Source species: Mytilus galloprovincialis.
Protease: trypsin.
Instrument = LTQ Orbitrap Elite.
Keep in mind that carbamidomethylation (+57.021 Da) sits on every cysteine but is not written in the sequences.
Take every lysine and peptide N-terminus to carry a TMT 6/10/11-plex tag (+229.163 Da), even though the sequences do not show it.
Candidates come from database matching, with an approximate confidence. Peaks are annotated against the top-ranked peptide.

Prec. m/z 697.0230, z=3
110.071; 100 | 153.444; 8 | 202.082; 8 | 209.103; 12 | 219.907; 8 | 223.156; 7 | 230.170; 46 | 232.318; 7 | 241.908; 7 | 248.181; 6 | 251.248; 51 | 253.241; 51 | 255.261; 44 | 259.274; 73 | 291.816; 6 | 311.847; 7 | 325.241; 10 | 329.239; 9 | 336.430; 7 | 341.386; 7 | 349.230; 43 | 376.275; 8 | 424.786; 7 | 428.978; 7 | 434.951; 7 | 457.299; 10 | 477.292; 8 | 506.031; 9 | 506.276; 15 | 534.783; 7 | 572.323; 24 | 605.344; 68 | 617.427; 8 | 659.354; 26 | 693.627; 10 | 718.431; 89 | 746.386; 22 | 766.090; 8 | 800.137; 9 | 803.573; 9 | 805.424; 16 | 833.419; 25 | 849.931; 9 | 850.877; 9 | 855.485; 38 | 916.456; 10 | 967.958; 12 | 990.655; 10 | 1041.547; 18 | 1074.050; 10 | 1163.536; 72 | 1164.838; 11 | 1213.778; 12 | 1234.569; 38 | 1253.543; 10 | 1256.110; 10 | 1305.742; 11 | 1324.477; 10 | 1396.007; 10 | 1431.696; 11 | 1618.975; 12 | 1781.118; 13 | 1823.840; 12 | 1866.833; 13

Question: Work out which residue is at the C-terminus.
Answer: Arginine, written R.

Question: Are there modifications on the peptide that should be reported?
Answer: None.

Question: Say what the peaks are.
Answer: 506.28 (y4); 605.34 (y5); 718.43 (y6); 855.49 (y7); 1041.55 (y9); 329.24 (b1); 457.30 (b2); 572.32 (b3); 659.35 (b4); 746.39 (b5); 833.42 (b6); 1163.54 (b9); 1234.57 (b10); 916.46 (b7-H2O); 805.42 (a6); 209.10 (internal AH); 110.07 (imm. H); 230.17 (whole tag)

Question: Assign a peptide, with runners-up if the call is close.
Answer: VQDSSSTNDAHLVTMVR
Certainty: 0.99

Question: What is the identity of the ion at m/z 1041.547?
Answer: m/z 1041.547 is assigned as y9, that is, the last 9 residues (DAHLVTMVR), charge 1+.

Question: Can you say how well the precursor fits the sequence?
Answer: We calculate m/z 697.0230, so the error is 0.0 ppm.